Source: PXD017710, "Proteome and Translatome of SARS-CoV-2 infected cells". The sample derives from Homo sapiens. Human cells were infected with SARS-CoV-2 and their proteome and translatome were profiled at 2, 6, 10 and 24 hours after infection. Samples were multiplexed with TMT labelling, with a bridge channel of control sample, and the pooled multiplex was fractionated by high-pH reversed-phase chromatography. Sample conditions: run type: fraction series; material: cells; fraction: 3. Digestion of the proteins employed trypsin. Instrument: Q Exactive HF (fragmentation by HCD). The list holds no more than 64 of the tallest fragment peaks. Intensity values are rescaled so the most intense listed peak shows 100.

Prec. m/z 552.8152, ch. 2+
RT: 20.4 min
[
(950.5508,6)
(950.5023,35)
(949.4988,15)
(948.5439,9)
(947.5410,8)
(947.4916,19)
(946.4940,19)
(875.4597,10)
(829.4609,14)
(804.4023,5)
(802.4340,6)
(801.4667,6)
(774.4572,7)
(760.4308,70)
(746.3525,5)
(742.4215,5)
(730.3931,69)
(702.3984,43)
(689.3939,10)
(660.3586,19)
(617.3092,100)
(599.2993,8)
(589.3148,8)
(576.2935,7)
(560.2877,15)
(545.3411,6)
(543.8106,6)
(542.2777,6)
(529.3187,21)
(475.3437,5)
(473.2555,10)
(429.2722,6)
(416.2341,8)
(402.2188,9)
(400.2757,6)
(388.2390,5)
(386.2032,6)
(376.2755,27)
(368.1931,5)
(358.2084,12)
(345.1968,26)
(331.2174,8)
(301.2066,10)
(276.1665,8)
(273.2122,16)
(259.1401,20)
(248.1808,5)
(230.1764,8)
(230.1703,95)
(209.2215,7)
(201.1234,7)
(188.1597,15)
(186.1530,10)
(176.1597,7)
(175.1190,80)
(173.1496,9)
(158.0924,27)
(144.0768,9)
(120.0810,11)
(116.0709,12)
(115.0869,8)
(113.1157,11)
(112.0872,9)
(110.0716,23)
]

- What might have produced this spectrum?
  (+229.16)-DAGSGLVTR [very strong]

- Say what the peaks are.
  112.0872 immonium R-NH3
158.0924 y1-NH3
175.1190 y1
201.1234 internal-VT
230.1703 intact tag
259.1401 y2-NH3
276.1665 y2
345.1968 b1
358.2084 y3-NH3
388.2390 a2
416.2341 b2
473.2555 b3
542.2777 b4-H2O
543.8106 parent-H2O++
545.3411 y5
560.2877 b4
589.3148 a5
599.2993 b5-H2O
617.3092 b5
689.3939 y7
702.3984 a6
730.3931 b6
742.4215 y8-H2O
760.4308 y8
801.4667 a7
829.4609 b7
Further peaks fit a co-eluting peptide: (+229.16)-AVEMAAQR (2+), giving b2 400.2757, b3 529.3187, y5 576.2935, b4 660.3586, b6 802.4340, y7 804.4023